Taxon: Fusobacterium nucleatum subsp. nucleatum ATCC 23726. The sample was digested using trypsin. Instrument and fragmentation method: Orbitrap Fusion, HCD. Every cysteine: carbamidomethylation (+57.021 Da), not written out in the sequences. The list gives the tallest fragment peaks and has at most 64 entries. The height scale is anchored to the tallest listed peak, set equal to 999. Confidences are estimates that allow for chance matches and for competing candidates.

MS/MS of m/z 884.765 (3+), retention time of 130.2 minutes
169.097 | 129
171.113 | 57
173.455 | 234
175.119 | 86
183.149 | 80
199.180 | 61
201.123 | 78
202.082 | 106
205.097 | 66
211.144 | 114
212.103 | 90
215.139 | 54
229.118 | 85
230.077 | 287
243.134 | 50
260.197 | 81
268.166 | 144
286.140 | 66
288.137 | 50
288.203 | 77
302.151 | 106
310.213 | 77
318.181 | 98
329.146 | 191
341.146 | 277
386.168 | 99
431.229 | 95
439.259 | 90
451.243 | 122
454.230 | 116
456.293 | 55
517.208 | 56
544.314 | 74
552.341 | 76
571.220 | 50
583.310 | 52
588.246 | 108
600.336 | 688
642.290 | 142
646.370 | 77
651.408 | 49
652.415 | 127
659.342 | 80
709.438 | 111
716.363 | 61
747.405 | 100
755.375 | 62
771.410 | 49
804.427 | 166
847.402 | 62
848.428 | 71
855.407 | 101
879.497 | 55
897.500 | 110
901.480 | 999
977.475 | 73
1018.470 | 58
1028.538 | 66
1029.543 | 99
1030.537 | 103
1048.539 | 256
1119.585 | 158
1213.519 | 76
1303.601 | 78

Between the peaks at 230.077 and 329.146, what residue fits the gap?
The match is valine (V): gap 99.069, residue mass 99.068.

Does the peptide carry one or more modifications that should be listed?
Nope.

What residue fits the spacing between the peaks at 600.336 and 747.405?
The peaks are 147.069 apart, matching phenylalanine (F) with residue mass 147.068.

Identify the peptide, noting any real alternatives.
NDVGMAPAVYIDGMVAFPGFPNELK
Match confidence: 99%
Alternative assignments: none found

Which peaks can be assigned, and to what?
169.097 is int AP | 171.113 is int AV | 201.123 is int ID-CO | 202.082 is a2 | 205.097 is int GF | 212.103 is int PN | 215.139 is int EL-CO | 229.118 is int ID | 230.077 is b2 | 243.134 is int EL | 260.197 is y2 | 268.166 is int PAV | 286.140 is int IDG | 288.137 is int VGM | 302.151 is int FPG | 318.181 is int VAF | 329.146 is b3 | 341.146 is int PNE | 386.168 is b4 | 431.229 is int PAVY | 451.243 is y8++ | 454.230 is int PNEL | 517.208 is b5 | 544.314 is int PAVYI | 571.220 is b6-NH3 | 583.310 is y5-NH3 | 588.246 is b6 | 600.336 is y5 | 642.290 is int PGFPNE | 659.342 is int PAVYID | 747.405 is y6 | 804.427 is y7 | 855.407 is b9 | 901.480 is y8 | 1018.470 is b10 | 1030.537 is y9-H2O | 1048.539 is y9 | 1119.585 is y10 | 1303.601 is b13

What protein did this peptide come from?
CinA-like protein (FN1929, Q8RHR9), residues 128 to 152.